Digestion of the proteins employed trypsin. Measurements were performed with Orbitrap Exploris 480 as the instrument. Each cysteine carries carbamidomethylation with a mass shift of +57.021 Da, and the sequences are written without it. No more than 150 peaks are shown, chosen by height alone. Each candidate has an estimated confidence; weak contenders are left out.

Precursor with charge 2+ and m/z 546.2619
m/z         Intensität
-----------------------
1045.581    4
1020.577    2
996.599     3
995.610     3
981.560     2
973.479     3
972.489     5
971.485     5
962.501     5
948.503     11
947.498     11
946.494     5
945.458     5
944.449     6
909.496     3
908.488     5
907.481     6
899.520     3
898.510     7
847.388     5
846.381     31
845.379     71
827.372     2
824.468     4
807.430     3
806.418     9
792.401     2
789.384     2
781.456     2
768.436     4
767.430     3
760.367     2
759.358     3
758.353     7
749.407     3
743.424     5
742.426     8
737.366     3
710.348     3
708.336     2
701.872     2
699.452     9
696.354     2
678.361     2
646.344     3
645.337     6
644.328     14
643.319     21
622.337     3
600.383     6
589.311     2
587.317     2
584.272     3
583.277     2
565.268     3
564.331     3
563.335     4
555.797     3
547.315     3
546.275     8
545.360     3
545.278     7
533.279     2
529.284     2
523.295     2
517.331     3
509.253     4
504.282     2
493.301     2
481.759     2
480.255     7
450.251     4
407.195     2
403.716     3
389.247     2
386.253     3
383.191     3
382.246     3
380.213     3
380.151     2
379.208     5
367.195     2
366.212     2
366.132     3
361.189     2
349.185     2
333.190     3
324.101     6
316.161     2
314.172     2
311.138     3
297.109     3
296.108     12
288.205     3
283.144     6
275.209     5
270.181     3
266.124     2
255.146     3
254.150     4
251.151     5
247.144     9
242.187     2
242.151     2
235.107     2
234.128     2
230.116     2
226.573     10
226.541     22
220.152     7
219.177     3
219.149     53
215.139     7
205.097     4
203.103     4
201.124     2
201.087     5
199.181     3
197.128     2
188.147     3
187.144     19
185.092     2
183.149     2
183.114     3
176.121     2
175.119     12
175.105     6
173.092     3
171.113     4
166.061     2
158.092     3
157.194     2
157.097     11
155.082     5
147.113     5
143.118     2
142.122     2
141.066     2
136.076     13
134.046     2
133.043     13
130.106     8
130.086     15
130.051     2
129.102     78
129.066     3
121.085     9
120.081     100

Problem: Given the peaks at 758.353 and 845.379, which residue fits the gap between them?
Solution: That is a gap of 87.026, so it matches serine (S) (residue mass 87.032).

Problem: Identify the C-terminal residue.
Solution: Arginine, R.

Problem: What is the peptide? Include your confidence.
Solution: FVSDYFTGR
Assignment confidence: firm, 99%

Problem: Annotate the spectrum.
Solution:
120.081	F immonium
121.085	F immonium iso1
136.076	Y immonium
158.092	y1-NH3
175.119	y1
176.121	y1 iso1
219.149	a2
220.152	a2 iso1
247.144	b2
316.161	b3-H2O
333.190	y3
366.132	internal SDY
480.255	y4
643.319	y5
644.328	y5 iso1
645.337	y5 iso2
646.344	y5 iso3
758.353	y6
759.358	y6 iso1
760.367	y6 iso2
827.372	y7-H2O
845.379	y7
846.381	y7 iso1
847.388	y7 iso2
944.449	y8
945.458	y8 iso1

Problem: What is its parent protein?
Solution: Uncharacterized protein (Ferpe_1924, H9UEN0), residues 108 to 116.

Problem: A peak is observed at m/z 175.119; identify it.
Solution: That peak, m/z 175.119, is y1: the last residue (R), charge 1+.